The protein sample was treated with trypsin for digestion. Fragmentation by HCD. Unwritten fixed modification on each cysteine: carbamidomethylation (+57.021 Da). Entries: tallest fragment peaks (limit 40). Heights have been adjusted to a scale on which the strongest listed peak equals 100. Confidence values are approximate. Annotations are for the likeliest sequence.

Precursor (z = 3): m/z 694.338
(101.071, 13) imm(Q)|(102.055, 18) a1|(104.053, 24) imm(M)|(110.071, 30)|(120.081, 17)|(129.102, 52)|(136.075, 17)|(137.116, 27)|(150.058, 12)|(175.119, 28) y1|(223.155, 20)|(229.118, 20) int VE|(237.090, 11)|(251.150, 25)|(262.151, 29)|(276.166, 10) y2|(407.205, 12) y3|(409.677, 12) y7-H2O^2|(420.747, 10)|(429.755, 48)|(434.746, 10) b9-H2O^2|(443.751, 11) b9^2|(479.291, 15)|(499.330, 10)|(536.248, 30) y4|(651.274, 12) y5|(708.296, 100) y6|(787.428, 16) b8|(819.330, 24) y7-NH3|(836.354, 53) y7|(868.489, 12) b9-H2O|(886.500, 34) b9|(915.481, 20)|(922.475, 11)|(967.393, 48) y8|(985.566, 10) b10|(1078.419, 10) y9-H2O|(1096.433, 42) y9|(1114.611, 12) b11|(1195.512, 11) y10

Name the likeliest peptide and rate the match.
(ac)-SKKISGGSVVEMQGDEMTR (secure, 98%)

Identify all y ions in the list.
y1, y2, y3, y4, y5, y6, y7, y8, y9 and y10.

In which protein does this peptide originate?
Isocitrate dehydrogenase [NADP] cytoplasmic (IDH1, O75874), residues 2 to 20.